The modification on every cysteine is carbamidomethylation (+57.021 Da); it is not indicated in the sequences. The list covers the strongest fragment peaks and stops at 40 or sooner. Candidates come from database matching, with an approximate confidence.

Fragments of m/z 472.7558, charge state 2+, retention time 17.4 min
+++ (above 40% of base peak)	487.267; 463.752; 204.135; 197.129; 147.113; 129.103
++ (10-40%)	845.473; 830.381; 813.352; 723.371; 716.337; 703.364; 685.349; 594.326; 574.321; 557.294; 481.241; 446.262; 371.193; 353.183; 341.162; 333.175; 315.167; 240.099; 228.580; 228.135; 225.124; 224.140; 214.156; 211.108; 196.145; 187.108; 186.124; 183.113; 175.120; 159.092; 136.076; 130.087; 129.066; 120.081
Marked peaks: y1 +K 147.113, y2 +G 204.135, y3 +E 333.175, y4 +L 446.262, y5 +Q 574.321, y6 +E 703.364, b3 +QLE 371.193, y1-H2O 129.103, y1-NH3 130.087, y2-H2O 186.124, y2-NH3 187.108, y3-H2O 315.167, y5-NH3 557.294, y6-H2O 685.349, b2-H2O 224.140, b2-NH3 225.124, b3-H2O 353.183, b4-H2O 481.241, b5-H2O 594.326, b6-H2O 723.371, a2 214.156, parent-H2O^2+ 463.752
Peptide matches:
* QLEQLEGK: 99%
Formula: C40H69N11O15
Theoretical neutral mass: 943.4975 Da
Explained intensity: 57%
Neutral mass: 943.497 Da

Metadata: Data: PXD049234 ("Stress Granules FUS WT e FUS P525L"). Source species: Homo sapiens. Conditions of this sample: material: stress granule immunoprecipitate; genotype: FUS wild type; treatment: anti-GFP pull-down (GFP-G3BP1); stress: sodium arsenite 0.5 mM. Digestion was done with trypsin. The instrument in this experiment was Orbitrap Exploris 480; ions were fragmented by HCD.